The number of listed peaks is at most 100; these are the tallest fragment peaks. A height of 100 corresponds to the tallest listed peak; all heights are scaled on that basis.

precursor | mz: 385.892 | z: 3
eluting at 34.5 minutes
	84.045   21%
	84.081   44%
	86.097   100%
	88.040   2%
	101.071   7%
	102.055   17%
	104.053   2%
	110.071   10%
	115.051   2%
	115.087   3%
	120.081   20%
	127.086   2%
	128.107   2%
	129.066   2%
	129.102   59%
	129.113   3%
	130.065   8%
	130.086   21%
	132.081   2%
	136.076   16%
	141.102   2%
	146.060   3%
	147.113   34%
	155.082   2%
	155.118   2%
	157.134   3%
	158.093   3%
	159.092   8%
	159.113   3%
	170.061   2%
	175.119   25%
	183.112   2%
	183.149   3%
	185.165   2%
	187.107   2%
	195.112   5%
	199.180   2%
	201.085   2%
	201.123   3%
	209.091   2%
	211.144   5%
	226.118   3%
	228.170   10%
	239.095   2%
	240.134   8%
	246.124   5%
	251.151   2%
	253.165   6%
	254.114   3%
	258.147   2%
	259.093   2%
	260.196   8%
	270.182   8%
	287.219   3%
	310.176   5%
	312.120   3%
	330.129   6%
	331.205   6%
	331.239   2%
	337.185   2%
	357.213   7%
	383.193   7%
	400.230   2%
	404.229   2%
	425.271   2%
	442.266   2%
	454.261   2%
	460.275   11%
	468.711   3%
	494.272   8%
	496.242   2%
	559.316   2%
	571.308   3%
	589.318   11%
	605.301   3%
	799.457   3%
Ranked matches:
1. VKEPLEEAIK: 0.99
Chemical formula: C52H90N12O17
Explained intensity: 60%
Backbone bonds with an ion: 7 of 9
From protein: N-alpha-acetyltransferase 15, NatA auxiliary subunit (DPMN_159697, A0A9D4IN35)
Position in protein: 514-523
Species: Dreissena polymorpha
Stretches of unproven order: V1-K2, E7-A8
Assigned peaks:
86.097	Imm-L/I
129.102	y1-H2O
84.081	Imm-K-NH3
147.113	y1
130.086	y1-NH3
84.045	Imm-E-H2O
102.055	Imm-E
589.318	y5
460.275	y4
228.170	b2
260.196	y2
357.213	b3
330.129	int. EEA
211.144	b2-NH3
799.457	y7
571.308	y5-H2O
312.120	int. EEA-H2O
454.261	b4
400.230	y7++
442.266	y4-H2O

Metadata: The sample was sourced from Dreissena polymorpha. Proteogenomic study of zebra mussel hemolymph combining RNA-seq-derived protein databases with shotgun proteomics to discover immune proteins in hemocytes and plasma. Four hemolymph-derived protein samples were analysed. Proteolysis: trypsin. Note that the instrument was Q Exactive.